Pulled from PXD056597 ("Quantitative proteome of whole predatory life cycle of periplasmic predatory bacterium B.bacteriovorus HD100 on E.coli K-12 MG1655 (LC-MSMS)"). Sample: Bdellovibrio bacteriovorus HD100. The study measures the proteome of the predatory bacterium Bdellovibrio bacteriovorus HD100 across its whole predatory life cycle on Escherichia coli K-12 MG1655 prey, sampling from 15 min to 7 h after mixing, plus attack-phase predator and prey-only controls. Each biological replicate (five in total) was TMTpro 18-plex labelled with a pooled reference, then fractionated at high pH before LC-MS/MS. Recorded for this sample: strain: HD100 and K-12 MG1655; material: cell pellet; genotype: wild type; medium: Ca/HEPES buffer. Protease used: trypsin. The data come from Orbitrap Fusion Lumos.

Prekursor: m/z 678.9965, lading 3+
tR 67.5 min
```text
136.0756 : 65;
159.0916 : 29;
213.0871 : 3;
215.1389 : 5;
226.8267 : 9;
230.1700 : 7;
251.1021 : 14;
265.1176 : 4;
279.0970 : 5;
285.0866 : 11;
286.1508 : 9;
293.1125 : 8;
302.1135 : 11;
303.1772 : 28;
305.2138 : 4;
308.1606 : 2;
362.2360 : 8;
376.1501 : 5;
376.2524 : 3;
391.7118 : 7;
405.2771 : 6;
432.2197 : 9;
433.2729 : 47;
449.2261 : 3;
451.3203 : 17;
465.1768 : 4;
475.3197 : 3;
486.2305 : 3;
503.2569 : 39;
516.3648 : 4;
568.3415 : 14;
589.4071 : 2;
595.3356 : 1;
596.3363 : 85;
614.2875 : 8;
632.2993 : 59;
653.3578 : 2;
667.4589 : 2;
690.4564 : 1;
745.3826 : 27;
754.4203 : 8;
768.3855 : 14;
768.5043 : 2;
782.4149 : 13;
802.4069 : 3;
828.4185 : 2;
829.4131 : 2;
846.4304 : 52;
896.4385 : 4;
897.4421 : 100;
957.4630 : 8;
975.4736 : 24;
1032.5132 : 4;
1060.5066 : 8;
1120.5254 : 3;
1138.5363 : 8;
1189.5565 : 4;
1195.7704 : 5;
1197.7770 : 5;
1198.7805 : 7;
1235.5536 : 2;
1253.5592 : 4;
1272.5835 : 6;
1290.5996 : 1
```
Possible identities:
- [+304.2071]-GAYWDYETIEAEQR [almost certain]
Formula: C85[13C]7H132N20[15N]2O30; Error: +1.1 ppm; Bonds covered: 12 of 13; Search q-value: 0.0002; Protein: L-glutamate gamma-semialdehyde dehydrogenase (putA, Q6MNK1); Residues: 302-315; Organism: Bdellovibrio bacteriovorus; Neutral mass: 2033.968 Da
Marked peaks: y2 (303.1772), y3 (432.2197), y4 (503.2569), y5 (632.2993), y6 (745.3826), y7 (846.4304), y8 (975.4736), y9 (1138.5363), y10 (1253.5592), b1 (362.2360), b2 (433.2729), b3 (596.3363), b4 (782.4149), b5 (897.4421), b6 (1060.5066), b7 (1189.5565), b8 (1290.5996), y2-17 (286.1508), y4-17 (486.2305), y5-18 (614.2875), y7-18 (828.4185), y8-18 (957.4630), y9-18 (1120.5254), y10-18 (1235.5536), b8-18 (1272.5835), a2 (405.2771), a3 (568.3415), a4 (754.4203), a6 (1032.5132), int TI (215.1389), int DY-28 (251.1021), int YE-28 (265.1176), int DY (279.0970), int YE (293.1125), int WD (302.1135), int YWD (465.1768), immonium Y (136.0756), immonium W (159.0916), intact tag (305.2138)